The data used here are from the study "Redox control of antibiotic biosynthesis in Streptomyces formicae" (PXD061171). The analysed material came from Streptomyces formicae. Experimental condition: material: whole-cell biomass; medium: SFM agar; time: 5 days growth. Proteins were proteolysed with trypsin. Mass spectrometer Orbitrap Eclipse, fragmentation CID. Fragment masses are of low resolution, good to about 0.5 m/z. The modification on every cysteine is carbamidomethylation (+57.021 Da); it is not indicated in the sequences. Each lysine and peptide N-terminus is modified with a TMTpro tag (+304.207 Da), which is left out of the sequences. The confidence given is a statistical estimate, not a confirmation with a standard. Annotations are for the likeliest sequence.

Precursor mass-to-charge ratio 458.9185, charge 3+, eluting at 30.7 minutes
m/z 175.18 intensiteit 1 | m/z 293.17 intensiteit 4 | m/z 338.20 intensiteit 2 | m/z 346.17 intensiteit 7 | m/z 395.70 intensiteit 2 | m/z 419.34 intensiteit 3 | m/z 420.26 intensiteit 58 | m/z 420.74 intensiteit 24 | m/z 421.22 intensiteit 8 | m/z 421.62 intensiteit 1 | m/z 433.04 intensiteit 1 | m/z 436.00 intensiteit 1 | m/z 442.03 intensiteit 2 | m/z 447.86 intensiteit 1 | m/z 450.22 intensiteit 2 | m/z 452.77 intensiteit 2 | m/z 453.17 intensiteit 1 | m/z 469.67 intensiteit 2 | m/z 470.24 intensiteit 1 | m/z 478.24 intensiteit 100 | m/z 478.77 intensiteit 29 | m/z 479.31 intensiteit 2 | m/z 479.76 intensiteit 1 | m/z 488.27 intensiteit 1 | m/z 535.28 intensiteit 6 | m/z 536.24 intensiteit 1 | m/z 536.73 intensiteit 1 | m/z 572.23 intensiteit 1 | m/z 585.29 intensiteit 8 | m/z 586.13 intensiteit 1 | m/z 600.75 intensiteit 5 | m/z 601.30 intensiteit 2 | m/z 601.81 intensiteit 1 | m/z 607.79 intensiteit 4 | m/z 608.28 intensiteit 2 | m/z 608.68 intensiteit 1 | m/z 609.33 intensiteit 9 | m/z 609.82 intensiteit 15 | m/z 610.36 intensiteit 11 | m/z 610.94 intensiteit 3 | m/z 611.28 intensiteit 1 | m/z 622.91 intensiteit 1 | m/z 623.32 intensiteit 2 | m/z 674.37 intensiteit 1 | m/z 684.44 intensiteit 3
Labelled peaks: 585.29 = y6 | 293.17 = y6++ | 684.44 = y7 +V | 420.74 = y8++ +R | 478.24 = y9++ +D | 420.26 = b1 +D | 535.28 = b2 +D | 346.17 = b3++ +R | 395.70 = b4++ +V | 600.75 = b9++ | 536.24 = b2 isotope | 586.13 = y6 isotope
Suggested sequence: DDRVPANAGR
Confidence in the match: 99%
Formula: C50[13C]7H96N18[15N]2O19
Monoisotopic mass: 1373.7336 Da
Mass error: +0.0 ppm
Explained intensity: 65%
Bond coverage: 5 of 9
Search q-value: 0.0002
From protein: Enhanced intracellular survival protein (KY5_3702, A0A291QA97)
Residues: 326-335
Species: Streptomyces formicae
Residues whose order the peaks leave open: P5-G9